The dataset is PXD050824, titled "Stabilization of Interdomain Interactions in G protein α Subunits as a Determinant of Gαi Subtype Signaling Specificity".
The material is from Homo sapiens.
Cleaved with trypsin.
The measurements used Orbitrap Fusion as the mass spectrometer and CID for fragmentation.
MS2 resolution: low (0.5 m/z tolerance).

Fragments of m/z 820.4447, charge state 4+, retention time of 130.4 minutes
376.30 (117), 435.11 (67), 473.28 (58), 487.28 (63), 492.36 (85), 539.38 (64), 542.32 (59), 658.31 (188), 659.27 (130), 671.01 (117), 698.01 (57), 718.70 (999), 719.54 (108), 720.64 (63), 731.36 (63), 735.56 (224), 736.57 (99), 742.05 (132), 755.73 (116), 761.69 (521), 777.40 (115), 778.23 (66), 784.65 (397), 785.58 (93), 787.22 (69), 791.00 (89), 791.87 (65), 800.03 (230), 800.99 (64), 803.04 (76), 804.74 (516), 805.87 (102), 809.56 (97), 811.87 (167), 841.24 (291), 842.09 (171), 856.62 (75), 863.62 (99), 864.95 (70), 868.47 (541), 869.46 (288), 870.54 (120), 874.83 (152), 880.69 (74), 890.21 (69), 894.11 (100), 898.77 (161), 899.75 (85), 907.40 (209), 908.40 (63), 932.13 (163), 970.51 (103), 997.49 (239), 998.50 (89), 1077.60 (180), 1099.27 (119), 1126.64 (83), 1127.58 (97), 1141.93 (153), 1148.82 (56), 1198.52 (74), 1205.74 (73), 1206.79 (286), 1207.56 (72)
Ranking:
  K(+229.16)EPTQAVVEEQVLDK(+229.16)EEPLPEEQR: 0.90
Molecular formula: C137[13C]8H238N34[15N]2O49
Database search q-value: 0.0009
Protein: Band 4.1-like protein 2 (EPB41L2, O43491)
Position in protein: 100-123
Organism: Homo sapiens
Residues the ladder does not order: K1-E2, P3-V7, Q11-V12, P18-L19, P20-R24
Annotated peaks: 487.28 b2; 492.36 b7++; 658.31 y5; 671.01 b10++; 718.70 b15+++; 761.69 b16+++; 784.65 b12++; 800.03 y11++; 804.74 b17+++; 841.24 b13++; 868.47 y7; 869.46 y7 isotope; 874.83 b19+++; 898.77 b14++; 970.51 y14++; 997.49 y8; 998.50 y8 isotope; 1077.60 b15++; 1099.27 y16++; 1126.64 y9; 1141.93 b16++; 1148.82 y17++